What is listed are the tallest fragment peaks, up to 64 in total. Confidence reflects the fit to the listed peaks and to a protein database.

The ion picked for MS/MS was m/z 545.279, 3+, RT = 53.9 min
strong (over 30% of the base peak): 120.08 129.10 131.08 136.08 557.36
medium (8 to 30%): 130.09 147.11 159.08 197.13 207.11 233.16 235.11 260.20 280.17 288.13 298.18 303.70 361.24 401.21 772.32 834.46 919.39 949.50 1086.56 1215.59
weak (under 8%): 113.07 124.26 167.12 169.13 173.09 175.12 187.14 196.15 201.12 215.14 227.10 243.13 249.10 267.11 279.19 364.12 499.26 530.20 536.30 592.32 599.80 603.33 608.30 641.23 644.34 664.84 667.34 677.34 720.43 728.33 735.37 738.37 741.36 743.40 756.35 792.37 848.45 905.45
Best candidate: ASFIEHDNYPVTLK (secure, 99%)
Mods: none | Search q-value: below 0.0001 | Stretches of unproven order: A1-S2, P10-V11
Identified fragments: 120.08: immonium F, 129.10: y1-H2O, 130.09: y1-NH3, 131.08: a2, 136.08: immonium Y, 147.11: y1, 159.08: b2, 169.13: internal PV-CO, 187.14: internal TL-CO, 197.13: internal PV, 201.12: internal VT, 207.11: internal SF-CO, 215.14: internal TL, 235.11: internal SF, 243.13: internal IE, 249.10: internal EH-H2O, 260.20: y2, 267.11: internal EH, 279.19: y5++, 280.17: internal PVT-H2O, 288.13: b3-H2O, 298.18: internal PVT, 361.24: y3, 401.21: b4-H2O, 530.20: internal HDNY, 557.36: y5, 599.80: y10-NH3++, 608.30: y10++, 664.84: y11++, 720.43: y6, 738.37: y12++, 834.46: y7, 949.50: y8, 1086.56: y9, 1215.59: y10

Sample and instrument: The sample was obtained from Streptococcus mutans serotype C. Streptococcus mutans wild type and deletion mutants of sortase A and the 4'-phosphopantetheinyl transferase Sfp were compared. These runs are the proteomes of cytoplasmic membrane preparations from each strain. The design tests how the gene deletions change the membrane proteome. Recorded for this sample: material: cytoplasmic membrane; medium: Terleckyj defined medium; genotype: srtA deletion. The enzyme used for digestion was trypsin. Instrument used: Q Exactive HF.